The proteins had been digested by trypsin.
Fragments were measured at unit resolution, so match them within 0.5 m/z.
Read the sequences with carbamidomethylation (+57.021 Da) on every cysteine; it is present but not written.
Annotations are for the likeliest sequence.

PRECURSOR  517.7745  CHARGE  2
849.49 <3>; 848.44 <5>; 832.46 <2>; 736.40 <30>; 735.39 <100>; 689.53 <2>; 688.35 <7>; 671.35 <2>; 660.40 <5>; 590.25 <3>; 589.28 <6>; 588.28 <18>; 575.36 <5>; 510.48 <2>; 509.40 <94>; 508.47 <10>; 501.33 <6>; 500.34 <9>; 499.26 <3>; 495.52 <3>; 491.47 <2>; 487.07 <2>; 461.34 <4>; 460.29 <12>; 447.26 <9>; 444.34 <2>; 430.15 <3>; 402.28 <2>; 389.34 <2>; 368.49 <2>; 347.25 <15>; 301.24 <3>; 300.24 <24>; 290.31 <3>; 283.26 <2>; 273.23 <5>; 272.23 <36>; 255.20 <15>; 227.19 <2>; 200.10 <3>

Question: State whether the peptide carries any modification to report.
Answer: The answer is no.

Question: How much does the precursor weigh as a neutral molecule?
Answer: First m/z − 1.00728, then × 2: 1033.534 Da.

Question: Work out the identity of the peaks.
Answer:
  290.31 y2+
  347.25 y3+
  460.29 y4+
  588.28 y5+
  735.39 y6+
  848.44 y7+
  300.24 b2+
  447.26 b3+
  575.36 b4+
  688.35 b5+
  671.35 b5-NH3+
  272.23 a2+
  660.40 a5+
  832.46 a7+
  508.47 precursor-H2O++
  461.34 y4+ isotope
  589.28 y5+ isotope
  689.53 b5+ isotope
  736.40 y6+ isotope
  849.49 y7+ isotope

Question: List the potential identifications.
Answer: WLFQIGDR
ID confidence: 0.99
Lower-ranked matches: nothing close

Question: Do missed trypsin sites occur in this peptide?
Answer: Missed sites: 0.

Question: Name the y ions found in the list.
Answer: y2, y3, y4, y5, y6 and y7.

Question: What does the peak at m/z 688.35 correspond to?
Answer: Ion b5+ is the peak at m/z 688.35: the first 5 residues (WLFQI), charge 1+.

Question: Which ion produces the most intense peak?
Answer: Ion: y6+. m/z: 735.39. Corresponds to the last 6 residues (FQIGDR), charge 1+.